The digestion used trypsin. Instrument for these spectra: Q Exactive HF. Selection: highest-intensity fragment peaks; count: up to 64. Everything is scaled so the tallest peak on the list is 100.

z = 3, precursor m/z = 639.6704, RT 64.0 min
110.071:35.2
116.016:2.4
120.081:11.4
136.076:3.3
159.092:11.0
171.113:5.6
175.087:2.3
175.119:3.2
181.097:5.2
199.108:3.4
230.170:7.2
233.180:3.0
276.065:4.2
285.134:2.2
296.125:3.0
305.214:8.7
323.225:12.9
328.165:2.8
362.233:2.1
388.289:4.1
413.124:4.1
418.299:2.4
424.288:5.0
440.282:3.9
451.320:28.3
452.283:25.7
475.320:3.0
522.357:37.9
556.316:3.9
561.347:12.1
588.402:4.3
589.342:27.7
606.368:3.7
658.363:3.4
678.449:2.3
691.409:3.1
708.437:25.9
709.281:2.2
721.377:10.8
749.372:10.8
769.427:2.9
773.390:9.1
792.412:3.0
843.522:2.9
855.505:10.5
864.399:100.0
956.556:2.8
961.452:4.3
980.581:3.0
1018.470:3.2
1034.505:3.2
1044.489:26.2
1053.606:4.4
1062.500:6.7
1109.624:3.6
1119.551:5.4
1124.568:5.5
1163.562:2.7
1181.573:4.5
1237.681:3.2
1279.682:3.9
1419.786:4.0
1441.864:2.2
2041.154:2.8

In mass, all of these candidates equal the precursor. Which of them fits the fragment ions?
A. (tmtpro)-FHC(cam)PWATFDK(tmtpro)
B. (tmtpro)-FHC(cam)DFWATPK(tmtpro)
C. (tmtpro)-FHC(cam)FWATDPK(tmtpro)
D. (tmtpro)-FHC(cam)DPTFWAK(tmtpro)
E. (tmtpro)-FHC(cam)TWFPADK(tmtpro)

D = (tmtpro)-FHC(cam)DPTFWAK(tmtpro). The number of matched b and y ions is 4 for A, 6 for B, 4 for C, 12 for D and 4 for E.

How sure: confident
Assignments: Imm-H 110.071 | Imm-F 120.081 | Imm-W 159.092 | PT-CO internal 171.113 | PT-H2O internal 181.097 | PT internal 199.108 | C(cam)D internal 276.065 | intact tag 305.214 | HC(cam)D internal 413.124 | a1 424.288 | y1 451.320 | b1 452.283 | y2 522.357 | a2 561.347 | b2 589.342 | y3-NH3 691.409 | y3 708.437 | a3 721.377 | b3 749.372 | y4 855.505 | b4 864.399 | y5 956.556 | b5 961.452 | a6 1034.505 | b6-H2O 1044.489 | y6 1053.606 | b6 1062.500